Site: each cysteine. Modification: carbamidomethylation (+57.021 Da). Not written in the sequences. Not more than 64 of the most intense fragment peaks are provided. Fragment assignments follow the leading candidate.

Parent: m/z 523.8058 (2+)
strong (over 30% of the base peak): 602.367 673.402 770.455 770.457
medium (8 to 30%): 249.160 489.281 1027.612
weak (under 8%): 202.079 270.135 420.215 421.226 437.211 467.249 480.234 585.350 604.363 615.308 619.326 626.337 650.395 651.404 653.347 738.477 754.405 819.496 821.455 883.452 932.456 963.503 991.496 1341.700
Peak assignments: 249.16 [a2], 489.28 [y4], 602.37 [y5], 673.40 [y6], 770.46 [y7]
Interpretation: LYPALSNIR
P(correct): 99%
Runners-up: none
Mods: none
Elemental formula: C48H79N13O13
Monoisotopic mass: 1045.5920 Da
Matched intensity: 53%
Bonds covered: 4 of 8
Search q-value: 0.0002
Stretches of unproven order: L1-Y2, S6-R9

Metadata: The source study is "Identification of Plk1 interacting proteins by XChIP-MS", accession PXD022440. This sample is of Xenopus laevis origin. The study asks which chromatin-bound and nuclear proteins interact with Polo-like kinase 1 during unperturbed DNA replication in Xenopus egg extracts. Sperm nuclei replicated in extract for 15 or 60 minutes were cross-linked, their chromatin was sheared, and it was immunoprecipitated with anti-Plk1 or pre-immune control serum before shotgun proteomics. The sample: material: chromatin immunoprecipitate from sperm nuclei replicated in egg extract; extract: formaldehyde cross-linked chromatin immunoprecipitation, in-gel tryptic digest. Enzymatic digestion was performed using trypsin. For these measurements the instrument was TripleTOF 4600.